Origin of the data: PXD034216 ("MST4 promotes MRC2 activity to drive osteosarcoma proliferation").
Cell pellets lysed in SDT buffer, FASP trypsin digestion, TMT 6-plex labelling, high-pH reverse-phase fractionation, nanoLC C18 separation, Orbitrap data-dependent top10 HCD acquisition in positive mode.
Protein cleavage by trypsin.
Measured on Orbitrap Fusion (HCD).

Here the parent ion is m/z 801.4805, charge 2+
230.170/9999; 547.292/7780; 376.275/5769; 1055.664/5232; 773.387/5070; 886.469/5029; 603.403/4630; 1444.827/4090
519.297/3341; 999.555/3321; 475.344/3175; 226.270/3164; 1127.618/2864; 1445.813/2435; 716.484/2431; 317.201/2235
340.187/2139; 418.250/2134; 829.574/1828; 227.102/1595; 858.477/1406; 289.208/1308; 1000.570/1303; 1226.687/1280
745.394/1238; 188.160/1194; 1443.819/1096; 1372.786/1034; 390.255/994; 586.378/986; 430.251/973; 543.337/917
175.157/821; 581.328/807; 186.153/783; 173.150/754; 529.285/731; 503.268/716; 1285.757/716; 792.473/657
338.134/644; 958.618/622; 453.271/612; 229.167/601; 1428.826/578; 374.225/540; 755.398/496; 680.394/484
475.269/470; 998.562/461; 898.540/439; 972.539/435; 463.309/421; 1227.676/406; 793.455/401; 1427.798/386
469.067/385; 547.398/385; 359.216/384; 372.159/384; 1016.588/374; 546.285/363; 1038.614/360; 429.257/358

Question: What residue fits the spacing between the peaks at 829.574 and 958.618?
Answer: gap=129.044; residue=glutamate (E); residue mass=129.043

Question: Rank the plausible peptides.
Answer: [TMT6plex]-STEPELIQVK[TMT6plex] - 99%

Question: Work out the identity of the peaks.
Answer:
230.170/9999 [cleaved tag]; 547.292/7780 [b3+]; 376.275/5769 [y1+]; 1055.664/5232 [y7+]; 773.387/5070 [b5+]; 886.469/5029 [b6+]; 603.403/4630 [y3+]; 1444.827/4090 [?]
519.297/3341 [a3+]; 999.555/3321 [b7+]; 475.344/3175 [y2+]; 226.270/3164 [?]; 1127.618/2864 [b8+]; 1445.813/2435 [?]; 716.484/2431 [y4+]; 317.201/2235 [b1+]
340.187/2139 [internal PEL]; 418.250/2134 [b2+]; 829.574/1828 [y5+]; 227.102/1595 [internal EP]; 858.477/1406 [a6+]; 289.208/1308 [a1+]; 1000.570/1303 [?]; 1226.687/1280 [b9+]
745.394/1238 [a5+]; 188.160/1194 [?]; 1443.819/1096 [?]; 1372.786/1034 [?]; 390.255/994 [a2+]; 586.378/986 [y3-NH3+]; 430.251/973 [?]; 543.337/917 [?]
175.157/821 [?]; 581.328/807 [internal PELIQ]; 186.153/783 [?]; 173.150/754 [?]; 529.285/731 [b3-H2O+]; 503.268/716 [?]; 1285.757/716 [y9+]; 792.473/657 [precursor-H2O++]
338.134/644 [?]; 958.618/622 [y6+]; 453.271/612 [internal PELI]; 229.167/601 [?]; 1428.826/578 [?]; 374.225/540 [?]; 755.398/496 [?]; 680.394/484 [internal PELIQV]
475.269/470 [?]; 998.562/461 [?]; 898.540/439 [?]; 972.539/435 [?]; 463.309/421 [?]; 1227.676/406 [?]; 793.455/401 [?]; 1427.798/386 [?]
469.067/385 [?]; 547.398/385 [?]; 359.216/384 [?]; 372.159/384 [?]; 1016.588/374 [?]; 546.285/363 [?]; 1038.614/360 [?]; 429.257/358 [?]

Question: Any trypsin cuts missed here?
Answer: Count: 0.

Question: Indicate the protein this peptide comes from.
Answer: Neutral amino acid transporter B(0) (SLC1A5, Q15758), residues 493 to 502.

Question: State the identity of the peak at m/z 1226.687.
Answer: The signal at m/z 1226.687 corresponds to b9+, namely the first 9 residues (STEPELIQV), charge 1+.

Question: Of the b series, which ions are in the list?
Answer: b1, b2, b3, b5, b6, b7, b8 and b9.